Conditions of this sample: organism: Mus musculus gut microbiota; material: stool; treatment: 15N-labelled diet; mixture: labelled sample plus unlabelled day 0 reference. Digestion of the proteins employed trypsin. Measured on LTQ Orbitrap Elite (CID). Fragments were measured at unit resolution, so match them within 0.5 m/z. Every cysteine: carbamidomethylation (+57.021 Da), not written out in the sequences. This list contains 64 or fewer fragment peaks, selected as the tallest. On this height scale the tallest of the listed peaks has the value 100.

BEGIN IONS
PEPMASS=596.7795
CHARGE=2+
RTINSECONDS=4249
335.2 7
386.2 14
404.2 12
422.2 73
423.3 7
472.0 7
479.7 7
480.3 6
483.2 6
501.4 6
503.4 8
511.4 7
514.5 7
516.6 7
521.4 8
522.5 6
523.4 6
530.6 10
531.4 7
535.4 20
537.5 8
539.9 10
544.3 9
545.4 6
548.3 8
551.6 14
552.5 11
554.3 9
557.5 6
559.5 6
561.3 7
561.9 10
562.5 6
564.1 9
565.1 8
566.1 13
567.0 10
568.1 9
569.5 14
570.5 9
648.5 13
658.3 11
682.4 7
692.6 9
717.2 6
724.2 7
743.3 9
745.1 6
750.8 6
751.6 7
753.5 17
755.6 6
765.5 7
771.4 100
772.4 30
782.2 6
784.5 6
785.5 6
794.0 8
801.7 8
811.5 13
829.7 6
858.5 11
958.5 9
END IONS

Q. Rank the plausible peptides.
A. FESFFLSSTQ
Confidence: very high, 98%

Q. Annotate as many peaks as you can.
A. 335.2 is y3; 404.2 is y4-H2O; 422.2 is y4; 423.3 is y4 13C; 483.2 is a4; 535.4 is y5; 658.3 is b5; 682.4 is y6; 753.5 is b6-H2O; 771.4 is b6; 772.4 is b6 13C; 858.5 is b7

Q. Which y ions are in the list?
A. y3, y4, y5 and y6.